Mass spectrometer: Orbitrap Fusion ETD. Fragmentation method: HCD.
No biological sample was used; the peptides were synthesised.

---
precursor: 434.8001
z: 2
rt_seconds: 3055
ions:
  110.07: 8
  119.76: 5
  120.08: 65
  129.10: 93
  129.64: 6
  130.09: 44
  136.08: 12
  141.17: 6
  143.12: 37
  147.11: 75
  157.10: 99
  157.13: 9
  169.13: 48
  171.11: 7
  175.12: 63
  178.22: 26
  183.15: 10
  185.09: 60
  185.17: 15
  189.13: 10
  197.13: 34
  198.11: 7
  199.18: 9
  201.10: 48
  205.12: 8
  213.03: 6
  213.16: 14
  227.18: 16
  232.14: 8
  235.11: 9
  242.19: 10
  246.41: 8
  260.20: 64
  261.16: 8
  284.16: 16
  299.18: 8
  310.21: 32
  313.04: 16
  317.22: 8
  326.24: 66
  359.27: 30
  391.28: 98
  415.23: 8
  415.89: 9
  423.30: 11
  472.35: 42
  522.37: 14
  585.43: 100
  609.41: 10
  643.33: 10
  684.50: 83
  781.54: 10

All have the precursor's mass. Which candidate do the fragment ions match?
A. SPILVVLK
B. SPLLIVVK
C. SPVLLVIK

Candidate C.

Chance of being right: 99%
Ions assigned:
* 129.10 = y1-H2O
* 130.09 = y1-NH3
* 147.11 = y1
* 157.10 = a2
* 169.13 = PV-CO internal
* 185.09 = b2
* 185.17 = VL-CO internal
* 197.13 = PV internal
* 199.18 = LL-CO internal
* 213.16 = VL internal
* 227.18 = LL internal
* 242.19 = y2-H2O
* 260.20 = y2
* 284.16 = b3
* 310.21 = PVL internal
* 326.24 = VLL internal
* 359.27 = y3
* 391.28 = y7 2+
* 423.30 = PVLL internal
* 472.35 = y4
* 522.37 = PVLLV internal
* 585.43 = y5
* 609.41 = b6
* 684.50 = y6
* 781.54 = y7